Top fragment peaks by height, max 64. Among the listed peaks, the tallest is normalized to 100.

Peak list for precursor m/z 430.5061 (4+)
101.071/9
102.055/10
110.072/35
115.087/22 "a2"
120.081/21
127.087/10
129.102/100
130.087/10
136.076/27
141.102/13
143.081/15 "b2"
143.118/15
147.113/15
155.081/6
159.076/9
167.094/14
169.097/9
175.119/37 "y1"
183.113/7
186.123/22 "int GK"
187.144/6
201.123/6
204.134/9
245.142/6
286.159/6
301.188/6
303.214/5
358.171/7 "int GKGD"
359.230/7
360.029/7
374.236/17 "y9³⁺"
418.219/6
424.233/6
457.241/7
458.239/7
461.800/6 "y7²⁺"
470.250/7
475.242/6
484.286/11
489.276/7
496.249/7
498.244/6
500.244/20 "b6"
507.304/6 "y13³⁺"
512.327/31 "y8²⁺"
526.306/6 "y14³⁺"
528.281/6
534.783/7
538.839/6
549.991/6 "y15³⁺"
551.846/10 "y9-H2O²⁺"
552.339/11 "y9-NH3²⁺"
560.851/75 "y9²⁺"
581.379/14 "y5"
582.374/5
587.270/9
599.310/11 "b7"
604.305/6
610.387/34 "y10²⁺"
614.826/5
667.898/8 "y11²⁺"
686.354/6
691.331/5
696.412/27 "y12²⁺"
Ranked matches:
1) AAGKGDVPTK[Carbamidomethyl]RPPVLR (70%)

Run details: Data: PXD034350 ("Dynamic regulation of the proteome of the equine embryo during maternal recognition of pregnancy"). The analysed material came from Equus caballus. Sample details: material: embryo (conceptus). Proteolysis was carried out with trypsin. Run on Q Exactive HF, fragmented with HCD.